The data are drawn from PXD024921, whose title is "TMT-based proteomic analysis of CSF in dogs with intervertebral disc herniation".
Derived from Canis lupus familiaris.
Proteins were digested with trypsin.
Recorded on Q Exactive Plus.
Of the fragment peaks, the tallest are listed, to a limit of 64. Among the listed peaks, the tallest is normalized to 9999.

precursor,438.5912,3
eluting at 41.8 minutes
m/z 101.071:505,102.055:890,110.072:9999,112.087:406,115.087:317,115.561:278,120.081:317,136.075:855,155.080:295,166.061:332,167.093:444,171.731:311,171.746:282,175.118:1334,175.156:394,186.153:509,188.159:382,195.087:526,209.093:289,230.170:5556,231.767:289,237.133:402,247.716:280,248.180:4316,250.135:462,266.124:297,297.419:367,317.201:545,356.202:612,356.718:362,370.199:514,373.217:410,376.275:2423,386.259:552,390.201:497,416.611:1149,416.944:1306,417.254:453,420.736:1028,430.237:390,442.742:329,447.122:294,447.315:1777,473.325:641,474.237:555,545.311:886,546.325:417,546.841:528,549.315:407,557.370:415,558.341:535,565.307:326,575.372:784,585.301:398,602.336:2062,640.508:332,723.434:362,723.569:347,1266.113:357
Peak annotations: y1 +K(+229.16) = 376.275, y2 +A = 447.315, y3 +Q = 575.372, y4^2 +H = 356.718, y6^2 +N(+0.98)G = 442.742, b1 +(+229.16)-S = 317.201, b3 +IN(+0.98) = 545.311, b4 +G = 602.336, b5^2 +H = 370.199, y3-NH3 = 558.341, b4-NH3 = 585.301, immonium Q = 101.071, immonium H = 110.072, tag ion = 230.170
First choice: (+229.16)-SIN(+0.98)GHQAK(+229.16) [99%]
Modifications: a TMT 6/10/11-plex tag on the N-terminus, deamidation on N3 and a TMT 6/10/11-plex tag on K8
Formula: C51[13C]8H98N14[15N]2O17
Mass error: +1.0 ppm
Matched intensity: 51%
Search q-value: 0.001
Measured neutral mass: 1312.752 Da
Order taken from the database: none